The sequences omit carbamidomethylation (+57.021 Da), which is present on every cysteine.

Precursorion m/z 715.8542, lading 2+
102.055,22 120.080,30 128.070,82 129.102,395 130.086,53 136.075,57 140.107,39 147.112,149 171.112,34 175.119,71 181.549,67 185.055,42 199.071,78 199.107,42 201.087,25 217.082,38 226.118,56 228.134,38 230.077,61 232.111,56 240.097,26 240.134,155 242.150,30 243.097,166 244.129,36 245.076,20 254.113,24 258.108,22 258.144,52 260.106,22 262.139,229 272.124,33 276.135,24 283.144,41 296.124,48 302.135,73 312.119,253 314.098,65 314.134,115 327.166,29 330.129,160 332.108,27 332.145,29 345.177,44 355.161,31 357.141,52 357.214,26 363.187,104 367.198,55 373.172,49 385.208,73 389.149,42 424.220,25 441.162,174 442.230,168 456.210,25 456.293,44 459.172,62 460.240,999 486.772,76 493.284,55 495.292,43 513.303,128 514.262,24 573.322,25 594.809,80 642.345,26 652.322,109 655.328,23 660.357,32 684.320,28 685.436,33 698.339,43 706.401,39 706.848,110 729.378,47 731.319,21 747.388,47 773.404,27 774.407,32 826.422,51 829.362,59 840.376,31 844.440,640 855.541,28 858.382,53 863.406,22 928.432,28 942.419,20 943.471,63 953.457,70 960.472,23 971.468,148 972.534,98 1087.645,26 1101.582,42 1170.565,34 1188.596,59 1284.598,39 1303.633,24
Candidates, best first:
#1 ADSEK(+56.03)PSSIPTDK [90%]
Formula: C60H99N15O25 | Bonds covered: 8 of 12 | From protein: Procollagen-lysine,2-oxoglutarate 5-dioxygenase 2 (PLOD2, O00469) | Organism: Homo sapiens | Neutral mass: 1429.694 Da
What each peak is:
ion	m/z
y4+	460.240
y8+	844.440
y1-H2O+	129.102
y2+	262.139
y4-H2O+	442.230
y1+	147.112
b9+	971.468
int(PTD)	314.134
p-H2O++	706.848
y3+	363.187
int(SE-H2O)	199.071
int(PSSI)	385.208
b9-H2O+	953.457
int(DSE-H2O)	314.098
a9+	943.471
y1-NH3+	130.086
b8+	858.382
y8-H2O+	826.422
int(PTD-H2O)	296.124
y7-H2O+	729.378
y7+	747.388
y3-H2O+	345.177
int(PT)	199.107
b12+	1284.598
int(SE)	217.082
y2-H2O+	244.129
int(PT-CO)	171.112
int(PSS)	272.124
y6+	660.357
b8-H2O+	840.376
b6+	684.320
int(DSE)	332.108
y6-H2O+	642.345
y5+	573.322
int(PSS-H2O)	254.113
immonium E	102.055

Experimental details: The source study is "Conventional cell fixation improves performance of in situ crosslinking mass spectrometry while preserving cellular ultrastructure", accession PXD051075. Organisms in this study: Escherichia coli and Homo sapiens. Sample conditions: strain: A549; material: cells; treatment: no fixation; dose: 1 mM labeling reagent; time: 30 min labeling; medium: Ham's F-12K with 10% FBS. Enzymatic digestion was performed using trypsin. How were the spectra acquired? On Orbitrap Eclipse, using HCD.